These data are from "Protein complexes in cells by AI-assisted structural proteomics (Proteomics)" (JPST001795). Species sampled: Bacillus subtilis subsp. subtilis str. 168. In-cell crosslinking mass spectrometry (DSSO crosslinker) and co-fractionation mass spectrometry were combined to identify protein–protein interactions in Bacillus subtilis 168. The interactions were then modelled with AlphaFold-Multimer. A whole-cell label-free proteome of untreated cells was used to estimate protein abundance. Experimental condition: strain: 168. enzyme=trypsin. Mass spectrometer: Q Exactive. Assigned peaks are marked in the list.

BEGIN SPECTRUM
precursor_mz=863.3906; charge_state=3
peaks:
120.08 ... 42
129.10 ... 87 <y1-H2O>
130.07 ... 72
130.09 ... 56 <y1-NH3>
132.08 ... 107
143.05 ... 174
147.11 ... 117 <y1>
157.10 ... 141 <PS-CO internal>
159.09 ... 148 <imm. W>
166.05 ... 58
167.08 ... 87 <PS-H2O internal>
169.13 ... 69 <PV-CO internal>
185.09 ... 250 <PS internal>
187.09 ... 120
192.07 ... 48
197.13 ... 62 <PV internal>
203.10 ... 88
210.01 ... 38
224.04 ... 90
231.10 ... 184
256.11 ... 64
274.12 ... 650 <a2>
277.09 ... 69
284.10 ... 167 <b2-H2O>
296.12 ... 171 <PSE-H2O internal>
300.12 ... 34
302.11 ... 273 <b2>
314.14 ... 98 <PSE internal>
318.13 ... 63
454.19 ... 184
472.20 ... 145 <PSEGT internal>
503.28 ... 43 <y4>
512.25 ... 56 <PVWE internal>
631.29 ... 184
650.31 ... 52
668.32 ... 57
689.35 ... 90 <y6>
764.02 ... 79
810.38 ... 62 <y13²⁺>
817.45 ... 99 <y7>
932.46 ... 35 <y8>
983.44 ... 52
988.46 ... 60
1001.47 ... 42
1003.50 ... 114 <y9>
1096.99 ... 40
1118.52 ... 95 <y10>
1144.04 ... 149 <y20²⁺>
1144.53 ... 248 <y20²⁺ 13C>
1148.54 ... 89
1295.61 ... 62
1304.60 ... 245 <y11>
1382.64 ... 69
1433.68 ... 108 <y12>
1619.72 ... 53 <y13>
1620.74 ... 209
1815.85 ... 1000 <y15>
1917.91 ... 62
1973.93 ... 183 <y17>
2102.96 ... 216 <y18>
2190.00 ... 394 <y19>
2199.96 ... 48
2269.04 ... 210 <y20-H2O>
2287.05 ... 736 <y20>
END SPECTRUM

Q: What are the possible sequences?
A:
- DWPSEGTPVWEWDADKGEENIK 99%

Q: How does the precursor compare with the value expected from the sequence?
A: Referenced to the computed m/z of 863.3907, the error is -0.1 ppm.

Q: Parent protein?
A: Lactate utilization protein C (lutC, O32259), residues 110 to 131.